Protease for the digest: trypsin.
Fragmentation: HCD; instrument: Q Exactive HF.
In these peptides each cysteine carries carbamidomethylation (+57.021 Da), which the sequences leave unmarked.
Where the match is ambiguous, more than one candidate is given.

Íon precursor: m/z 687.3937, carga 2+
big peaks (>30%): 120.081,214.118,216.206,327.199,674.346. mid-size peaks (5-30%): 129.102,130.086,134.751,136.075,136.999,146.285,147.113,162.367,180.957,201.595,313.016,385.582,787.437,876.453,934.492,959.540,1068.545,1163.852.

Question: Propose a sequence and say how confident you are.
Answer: VNILFLGIDNAGK
Probability correct: 99%
Also possible: none close

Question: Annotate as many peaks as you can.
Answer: 120.081 immonium F; 129.102 y1-H2O; 130.086 y1-NH3; 147.113 y1; 214.118 b2; 327.199 b3; 674.346 y7; 787.437 y8; 934.492 y9

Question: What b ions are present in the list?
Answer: b2 and b3.

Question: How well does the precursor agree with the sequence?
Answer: Compared with the calculated m/z (687.3930), the error amounts to +1.0 ppm.

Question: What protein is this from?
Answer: Small COPII coat GTPase SAR1 (H312_01388, A0A059F1M0), residues 36 to 48.

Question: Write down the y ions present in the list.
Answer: y1, y7, y8 and y9.